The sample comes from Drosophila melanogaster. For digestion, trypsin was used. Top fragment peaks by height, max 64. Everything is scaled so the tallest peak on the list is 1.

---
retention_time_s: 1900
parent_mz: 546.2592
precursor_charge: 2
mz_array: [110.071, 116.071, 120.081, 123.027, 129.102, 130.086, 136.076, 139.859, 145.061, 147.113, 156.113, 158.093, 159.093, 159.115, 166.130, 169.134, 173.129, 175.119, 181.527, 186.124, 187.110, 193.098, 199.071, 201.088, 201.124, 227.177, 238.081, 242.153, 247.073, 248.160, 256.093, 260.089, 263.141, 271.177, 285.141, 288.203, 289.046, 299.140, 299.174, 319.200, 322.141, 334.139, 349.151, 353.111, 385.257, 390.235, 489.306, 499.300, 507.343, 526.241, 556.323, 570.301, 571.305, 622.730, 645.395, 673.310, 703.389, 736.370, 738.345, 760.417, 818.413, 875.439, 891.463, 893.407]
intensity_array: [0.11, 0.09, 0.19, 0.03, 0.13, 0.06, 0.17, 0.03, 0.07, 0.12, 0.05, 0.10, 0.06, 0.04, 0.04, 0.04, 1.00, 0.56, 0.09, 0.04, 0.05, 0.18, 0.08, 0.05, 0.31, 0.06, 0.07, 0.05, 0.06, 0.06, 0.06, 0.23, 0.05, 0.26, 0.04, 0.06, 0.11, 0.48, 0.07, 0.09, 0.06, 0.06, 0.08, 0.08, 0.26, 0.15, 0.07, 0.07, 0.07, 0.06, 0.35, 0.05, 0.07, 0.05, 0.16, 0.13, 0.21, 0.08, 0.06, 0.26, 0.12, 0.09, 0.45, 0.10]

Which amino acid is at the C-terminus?
It is arginine (R).

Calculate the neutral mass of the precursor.
1090.504 Da [(m/z − 1.00728) × 2].

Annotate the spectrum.
175.119 y1, 556.323 y5, 271.177 y2-17, 385.257 y3, 260.089 internal-SGD, 703.389 y6, 120.081 imm(F), 818.413 y7, 158.093 y1-17, 875.439 y8, 199.071 b2-18, 499.300 y4, 256.093 b3-18, 288.203 y2

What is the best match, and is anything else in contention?
(+42.01)-SSGDFGNPLR [99%]

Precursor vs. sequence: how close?
theoretical_mz=546.2594; error=-0.4 ppm.